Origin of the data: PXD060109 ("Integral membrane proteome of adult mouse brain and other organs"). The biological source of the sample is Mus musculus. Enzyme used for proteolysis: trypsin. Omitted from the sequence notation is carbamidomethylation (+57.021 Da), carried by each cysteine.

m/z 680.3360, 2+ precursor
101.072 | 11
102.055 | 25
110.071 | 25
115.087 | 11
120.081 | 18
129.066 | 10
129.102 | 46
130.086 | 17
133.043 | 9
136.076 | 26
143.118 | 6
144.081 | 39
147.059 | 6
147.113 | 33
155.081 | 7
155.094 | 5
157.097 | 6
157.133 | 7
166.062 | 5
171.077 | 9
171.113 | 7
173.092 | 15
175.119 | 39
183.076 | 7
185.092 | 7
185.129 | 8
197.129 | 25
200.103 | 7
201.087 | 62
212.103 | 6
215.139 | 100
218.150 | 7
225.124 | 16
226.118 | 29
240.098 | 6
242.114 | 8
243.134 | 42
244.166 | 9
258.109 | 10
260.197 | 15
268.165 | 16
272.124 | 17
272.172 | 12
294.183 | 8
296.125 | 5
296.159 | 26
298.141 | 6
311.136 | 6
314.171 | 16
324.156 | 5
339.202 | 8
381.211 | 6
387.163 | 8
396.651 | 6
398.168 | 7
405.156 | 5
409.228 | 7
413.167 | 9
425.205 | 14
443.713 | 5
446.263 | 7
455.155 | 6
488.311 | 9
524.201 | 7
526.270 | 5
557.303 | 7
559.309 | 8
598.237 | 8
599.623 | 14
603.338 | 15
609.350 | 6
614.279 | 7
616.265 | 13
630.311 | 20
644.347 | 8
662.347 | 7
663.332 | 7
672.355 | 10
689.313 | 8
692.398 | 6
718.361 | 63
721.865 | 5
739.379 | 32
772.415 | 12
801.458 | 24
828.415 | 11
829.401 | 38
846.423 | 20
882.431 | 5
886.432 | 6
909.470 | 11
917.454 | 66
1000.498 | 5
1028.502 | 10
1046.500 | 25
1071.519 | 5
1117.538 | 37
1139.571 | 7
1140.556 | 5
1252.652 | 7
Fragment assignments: 147.113 (y1); 260.197 (y2); 488.311 (y4); 603.338 (y5); 718.361 (y6); 846.423 (y7); 917.454 (y8); 1046.500 (y9); 1117.538 (y10); 243.134 (b2); 314.171 (b3); 129.102 (y1-18); 130.086 (y1-17); 828.415 (y7-18); 829.401 (y7-17); 225.124 (b2-18); 296.159 (b3-18); 425.205 (b4-18); 102.055 (a1); 215.139 (a2); 272.124 (int. AEA); 101.072 (Q immonium)
Leading candidate: ELAEAQDDS[Formyl]ILK (prob. 85%)
Modifications: formylation on S9
Precursor error: +0.7 ppm
Explained intensity: 44%
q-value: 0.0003
Protein: ATP synthase F(0) complex subunit e, mitochondrial (Atp5me, Q06185)
Protein positions: 60-71
Organism: Mus musculus
Observed mass: 1358.657 Da
Order not shown by the fragments: E1-L2, S9-I10